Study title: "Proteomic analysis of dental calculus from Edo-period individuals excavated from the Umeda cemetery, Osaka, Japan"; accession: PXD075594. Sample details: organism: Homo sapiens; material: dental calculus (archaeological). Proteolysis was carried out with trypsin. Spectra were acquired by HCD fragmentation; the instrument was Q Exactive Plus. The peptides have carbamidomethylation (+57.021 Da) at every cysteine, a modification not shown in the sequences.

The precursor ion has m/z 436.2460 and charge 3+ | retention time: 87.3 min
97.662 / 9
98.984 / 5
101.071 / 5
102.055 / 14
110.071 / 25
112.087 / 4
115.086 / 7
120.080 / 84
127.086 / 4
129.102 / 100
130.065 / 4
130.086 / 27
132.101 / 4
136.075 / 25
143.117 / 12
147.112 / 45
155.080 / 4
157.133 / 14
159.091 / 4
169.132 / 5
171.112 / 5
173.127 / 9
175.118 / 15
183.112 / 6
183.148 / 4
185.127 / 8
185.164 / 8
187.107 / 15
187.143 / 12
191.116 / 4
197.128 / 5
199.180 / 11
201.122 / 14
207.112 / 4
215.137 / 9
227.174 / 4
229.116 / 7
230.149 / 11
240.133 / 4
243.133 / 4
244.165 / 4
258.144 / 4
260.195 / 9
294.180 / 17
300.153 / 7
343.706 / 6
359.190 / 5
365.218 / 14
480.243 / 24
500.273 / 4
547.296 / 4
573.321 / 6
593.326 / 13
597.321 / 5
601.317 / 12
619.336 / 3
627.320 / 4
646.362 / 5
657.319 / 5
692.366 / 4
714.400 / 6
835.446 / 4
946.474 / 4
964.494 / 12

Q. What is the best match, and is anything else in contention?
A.
1. LTKEELLDAFK [near certain, 99%]

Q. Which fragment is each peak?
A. 102.055: imm(E) | 120.080: imm(F) | 129.102: y1-H2O | 130.086: y1-NH3 | 147.112: y1 | 183.112: y3 2+ | 187.143: a2 | 197.128: b2-H2O | 199.180: LL-CO internal | 201.122: LD-CO internal | 215.137: b2 | 227.174: LL internal | 229.116: LD internal | 230.149: TK internal | 240.133: KE-H2O internal | 243.133: EL internal | 258.144: KE internal | 294.180: y2 | 300.153: LDA internal | 359.190: TKE internal | 365.218: y3 | 480.243: y4 | 500.273: KEEL internal | 573.321: a5 | 593.326: y5 | 597.321: y10 2+ | 601.317: b5 | 714.400: b6 | 835.446: y7 | 964.494: y8